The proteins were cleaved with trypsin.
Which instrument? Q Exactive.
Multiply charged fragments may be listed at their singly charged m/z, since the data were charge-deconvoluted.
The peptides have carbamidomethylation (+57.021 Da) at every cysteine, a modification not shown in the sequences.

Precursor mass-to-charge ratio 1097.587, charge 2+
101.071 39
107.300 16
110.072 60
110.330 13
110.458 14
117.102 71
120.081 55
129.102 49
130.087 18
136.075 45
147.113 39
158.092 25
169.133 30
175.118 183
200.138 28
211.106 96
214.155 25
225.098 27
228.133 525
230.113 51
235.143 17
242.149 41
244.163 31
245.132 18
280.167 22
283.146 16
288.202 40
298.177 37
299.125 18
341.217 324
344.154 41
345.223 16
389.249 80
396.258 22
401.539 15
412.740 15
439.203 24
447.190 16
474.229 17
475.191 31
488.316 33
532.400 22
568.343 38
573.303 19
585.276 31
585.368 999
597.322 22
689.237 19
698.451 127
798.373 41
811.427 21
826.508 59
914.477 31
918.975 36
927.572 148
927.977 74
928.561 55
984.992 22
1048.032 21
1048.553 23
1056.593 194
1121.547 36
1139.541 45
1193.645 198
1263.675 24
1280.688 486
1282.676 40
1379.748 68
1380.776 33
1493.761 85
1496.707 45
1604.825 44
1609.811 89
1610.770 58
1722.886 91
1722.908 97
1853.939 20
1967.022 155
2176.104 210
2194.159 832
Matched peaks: 585.368 is y5; 2194.159 is precursor; 228.133 is b2; 1280.688 is y11; 341.217 is b3; 1193.645 is y10; 1056.593 is y9; 175.118 is y1; 1967.022 is y17; 698.451 is y6; 1722.908 is y15; 211.106 is b2-17; 1609.811 is b14; 389.249 is y3; 1379.748 is y12; 110.072 is H immonium; 826.508 is y7; 230.113 is internal-TQ; 1496.707 is b13; 1604.825 is y14-17; 242.149 is internal-QL; 344.154 is internal-TQN; 798.373 is b7-17; 288.202 is y2; 101.071 is Q immonium; 568.343 is y5-17; 298.177 is internal-PVT; 1121.547 is b10-17; 488.316 is y4; 475.191 is internal-MTQN; 914.477 is b8; 200.138 is a2; 225.098 is internal-SH; 158.092 is y1-17; 214.155 is internal-QL-28; 1263.675 is y11-17; 1048.032 is y18^2+; 811.427 is y14^2+; 1853.939 is y16; 573.303 is b5; 245.132 is internal-LM
Assignment: VQLMTQNVSHETQIPVTLR
Posterior probability: 0.99
PTMs: none; Elemental formula: C94H160N28O30S; Monoisotopic mass: 2193.1576 Da; Matched intensity: 77%; Cleavages seen: 16 of 18; Residues the ladder does not order: Q6-N7, E11-T12